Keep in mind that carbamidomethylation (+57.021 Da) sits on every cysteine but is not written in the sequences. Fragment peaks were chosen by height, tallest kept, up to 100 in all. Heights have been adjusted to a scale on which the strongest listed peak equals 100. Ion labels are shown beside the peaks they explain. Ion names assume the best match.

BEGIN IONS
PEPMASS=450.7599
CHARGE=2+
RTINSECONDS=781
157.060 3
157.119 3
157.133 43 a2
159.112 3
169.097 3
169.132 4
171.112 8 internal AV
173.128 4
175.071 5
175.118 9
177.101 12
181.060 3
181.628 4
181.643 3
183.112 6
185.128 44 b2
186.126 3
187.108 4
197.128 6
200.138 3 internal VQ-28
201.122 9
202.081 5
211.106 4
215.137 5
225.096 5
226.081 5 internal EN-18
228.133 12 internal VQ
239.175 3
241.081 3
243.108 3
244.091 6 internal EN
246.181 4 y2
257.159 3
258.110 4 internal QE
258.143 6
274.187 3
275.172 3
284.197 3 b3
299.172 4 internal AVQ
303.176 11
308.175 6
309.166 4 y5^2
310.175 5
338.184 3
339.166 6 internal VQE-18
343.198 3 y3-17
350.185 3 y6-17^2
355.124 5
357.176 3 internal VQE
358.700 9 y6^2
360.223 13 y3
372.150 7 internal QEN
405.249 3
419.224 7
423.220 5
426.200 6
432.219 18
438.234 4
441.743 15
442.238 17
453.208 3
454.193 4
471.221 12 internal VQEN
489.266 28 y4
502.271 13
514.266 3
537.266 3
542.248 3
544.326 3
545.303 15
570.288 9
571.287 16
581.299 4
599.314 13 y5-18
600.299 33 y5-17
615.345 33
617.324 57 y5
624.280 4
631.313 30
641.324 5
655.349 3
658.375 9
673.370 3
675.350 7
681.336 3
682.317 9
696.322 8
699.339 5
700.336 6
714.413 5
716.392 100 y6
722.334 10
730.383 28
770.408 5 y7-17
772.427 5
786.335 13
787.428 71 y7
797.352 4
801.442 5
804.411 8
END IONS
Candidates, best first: {"LAVQENVK": "near certain"}
PTMs: none | Matched intensity: 50% | Protein match: Factor arrest protein 8 (FAR8, Q05040) | Location: 88-95 | Taxon: Saccharomyces cerevisiae | Observed mass: 899.505 Da

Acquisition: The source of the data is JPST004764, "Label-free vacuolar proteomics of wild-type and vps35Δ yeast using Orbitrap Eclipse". The material is from Saccharomyces cerevisiae. The study asks which proteins, especially retromer cargoes, accumulate in the vacuole when the retromer subunit Vps35 is missing. Vacuoles were isolated from wild-type and vps35 deletion budding yeast grown to stationary phase and compared by label-free proteomics. The sample: strain: BY4741; material: isolated vacuoles; genotype: vps35 deletion; time: stationary phase. Enzyme: trypsin. Instrument used: Orbitrap Eclipse. Fragmentation used: HCD.